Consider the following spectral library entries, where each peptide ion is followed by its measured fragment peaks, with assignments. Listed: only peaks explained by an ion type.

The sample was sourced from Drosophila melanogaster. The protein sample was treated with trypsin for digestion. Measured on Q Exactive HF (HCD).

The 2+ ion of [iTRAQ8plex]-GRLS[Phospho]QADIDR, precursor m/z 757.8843
	101.070: 9 (imm Q)
	112.086: 18 (imm R-NH3)
	157.107: 5 (y1-H2O)
	158.091: 9 (y1-NH3)
	175.117: 100 (y1)
	273.116: 5 (y2-NH3)
	290.141: 3 (y2)
	305.206: 10 (intact tag)
	362.227: 4 (b1)
	385.215: 4 (y3-H2O)
	403.225: 30 (y3)
	507.775: 5 (b7-H3PO4^2)
	518.322: 7 (b2)
	621.833: 2 (b9-H3PO4^2)
	708.886: 68 (prec-H3PO4^2)
	717.340: 2 (y6)
	899.439: 3 (y8-H3PO4)
	997.513: 5 (b6)
	1014.544: 15 (b7-H3PO4)
	1112.539: 2 (b7)
	1242.642: 7 (b9-H3PO4)
	1243.641: 7 (b9-H3PO4+i)
Probability: 99%

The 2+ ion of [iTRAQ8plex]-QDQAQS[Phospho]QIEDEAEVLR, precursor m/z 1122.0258
	101.070: 10 (imm Q)
	175.118: 76 (y1)
	201.086: 12 (internal EA)
	245.074: 9 (internal ED)
	288.201: 11 (y2)
	305.208: 29 (intact tag)
	387.269: 10 (y3)
	405.267: 8 (a1)
	433.264: 72 (b1)
	548.291: 100 (b2)
	587.344: 28 (y5)
	676.348: 41 (b3)
	716.384: 62 (y6)
	747.379: 28 (b4)
	875.432: 12 (b5)
	944.454: 12 (b6-H3PO4)
	1073.027: 30 (prec-H3PO4^2)
	1073.534: 48 (y9)
Probability: 99%

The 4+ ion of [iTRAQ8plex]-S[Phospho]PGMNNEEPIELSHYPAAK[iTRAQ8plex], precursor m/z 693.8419
	102.055: 37 (imm E)
	104.053: 36 (imm M)
	110.071: 82 (imm H)
	136.075: 43 (imm Y)
	305.208: 31 (intact tag)
	338.181: 6 (internal LSH)
	358.132: 7 (internal NNE)
	451.314: 79 (y1)
	471.277: 13 (b2-H3PO4)
	522.352: 27 (y2)
	528.304: 59 (b3-H3PO4)
	593.385: 19 (y3)
	626.278: 18 (b3)
	643.246: 5 (internal PGMNNE)
	659.341: 40 (b4-H3PO4)
	690.439: 100 (y4)
	757.322: 6 (b4)
	773.390: 17 (b5-H3PO4)
	853.500: 20 (y5)
	887.424: 5 (b6-H3PO4)
	1077.589: 5 (y7)
Probability: 99%